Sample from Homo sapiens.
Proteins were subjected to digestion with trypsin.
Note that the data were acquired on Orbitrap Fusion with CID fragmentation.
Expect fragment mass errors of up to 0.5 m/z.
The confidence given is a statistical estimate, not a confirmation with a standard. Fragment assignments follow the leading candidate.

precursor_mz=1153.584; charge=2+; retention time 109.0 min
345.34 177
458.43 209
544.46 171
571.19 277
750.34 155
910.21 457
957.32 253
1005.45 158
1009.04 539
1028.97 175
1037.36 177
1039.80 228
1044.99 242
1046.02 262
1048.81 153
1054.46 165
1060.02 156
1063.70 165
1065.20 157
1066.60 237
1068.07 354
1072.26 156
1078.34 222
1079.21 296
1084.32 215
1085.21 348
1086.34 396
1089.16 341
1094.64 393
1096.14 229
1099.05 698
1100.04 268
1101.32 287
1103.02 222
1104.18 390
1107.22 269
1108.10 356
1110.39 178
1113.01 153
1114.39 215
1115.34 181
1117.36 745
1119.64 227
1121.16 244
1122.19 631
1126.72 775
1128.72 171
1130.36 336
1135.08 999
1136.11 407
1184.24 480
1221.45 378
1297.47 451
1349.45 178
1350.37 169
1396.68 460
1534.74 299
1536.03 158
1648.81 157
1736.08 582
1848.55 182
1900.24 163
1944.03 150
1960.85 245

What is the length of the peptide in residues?
Residues: 19.

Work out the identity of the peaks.
571.19,b_3
750.34,y_7
910.21,y_8
957.32,b_7
1009.04,y_9
1085.21,b_8
1122.19,y_10
1184.24,b_9
1221.45,y_11
1297.47,b_10
1349.45,y_12
1350.37,y_12 M+1
1396.68,b_11
1534.74,y_14
1648.81,y_15
1848.55,y_17

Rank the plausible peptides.
[+229.1629]-DILSNGQQVLVC[+57.0215]SQEGSSR, 99%

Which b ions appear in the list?
b3, b7, b8, b9, b10 and b11.

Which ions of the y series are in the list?
y7, y8, y9, y10, y11, y12, y14, y15 and y17.